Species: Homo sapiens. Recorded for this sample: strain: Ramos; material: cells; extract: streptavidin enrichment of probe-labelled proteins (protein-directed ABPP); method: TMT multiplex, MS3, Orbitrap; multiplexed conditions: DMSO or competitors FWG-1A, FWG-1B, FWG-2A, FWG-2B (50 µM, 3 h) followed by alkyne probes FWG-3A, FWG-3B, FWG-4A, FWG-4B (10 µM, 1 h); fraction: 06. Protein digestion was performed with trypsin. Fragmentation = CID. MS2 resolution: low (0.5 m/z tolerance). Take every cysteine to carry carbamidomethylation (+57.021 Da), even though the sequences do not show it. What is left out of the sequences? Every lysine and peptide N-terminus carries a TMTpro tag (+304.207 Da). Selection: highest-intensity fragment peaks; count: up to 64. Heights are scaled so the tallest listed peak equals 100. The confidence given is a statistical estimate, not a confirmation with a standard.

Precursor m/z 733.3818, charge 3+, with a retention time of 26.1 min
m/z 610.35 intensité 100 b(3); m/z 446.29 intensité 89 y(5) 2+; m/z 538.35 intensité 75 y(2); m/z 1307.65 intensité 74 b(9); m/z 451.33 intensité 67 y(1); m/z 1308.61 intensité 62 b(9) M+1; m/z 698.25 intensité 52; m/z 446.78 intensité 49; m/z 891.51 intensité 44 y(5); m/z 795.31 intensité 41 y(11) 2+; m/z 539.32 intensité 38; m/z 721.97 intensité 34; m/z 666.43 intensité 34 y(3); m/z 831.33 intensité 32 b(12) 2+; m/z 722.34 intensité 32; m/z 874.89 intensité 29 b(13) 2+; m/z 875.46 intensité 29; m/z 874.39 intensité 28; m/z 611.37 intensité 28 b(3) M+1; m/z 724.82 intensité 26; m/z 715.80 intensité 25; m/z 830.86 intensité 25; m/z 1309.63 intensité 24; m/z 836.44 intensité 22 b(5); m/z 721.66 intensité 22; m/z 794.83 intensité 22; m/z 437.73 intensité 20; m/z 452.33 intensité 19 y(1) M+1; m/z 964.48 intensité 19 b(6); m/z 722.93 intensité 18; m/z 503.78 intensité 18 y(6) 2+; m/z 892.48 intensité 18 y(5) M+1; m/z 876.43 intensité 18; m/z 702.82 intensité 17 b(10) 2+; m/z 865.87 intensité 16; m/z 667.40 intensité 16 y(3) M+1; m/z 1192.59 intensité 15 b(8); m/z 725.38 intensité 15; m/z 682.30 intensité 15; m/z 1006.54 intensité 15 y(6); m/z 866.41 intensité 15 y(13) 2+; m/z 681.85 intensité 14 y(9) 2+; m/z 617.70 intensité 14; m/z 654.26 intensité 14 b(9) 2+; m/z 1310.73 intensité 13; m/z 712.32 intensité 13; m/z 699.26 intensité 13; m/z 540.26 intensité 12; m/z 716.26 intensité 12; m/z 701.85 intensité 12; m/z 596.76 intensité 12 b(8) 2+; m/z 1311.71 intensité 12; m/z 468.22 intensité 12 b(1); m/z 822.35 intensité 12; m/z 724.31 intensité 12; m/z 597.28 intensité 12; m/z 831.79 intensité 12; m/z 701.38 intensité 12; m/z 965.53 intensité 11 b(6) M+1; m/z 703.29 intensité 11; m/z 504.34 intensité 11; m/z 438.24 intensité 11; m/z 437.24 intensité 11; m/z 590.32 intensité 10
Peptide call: YAAPEQNNDPQQSK (0.99)
PTMs: only the fixed ones
Precursor mass error: -1.1 ppm
Intensity explained: 56%
Backbone bonds with an ion: 10 of 13
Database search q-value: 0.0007
Protein's organism: Homo sapiens
Order taken from the database: P4-E5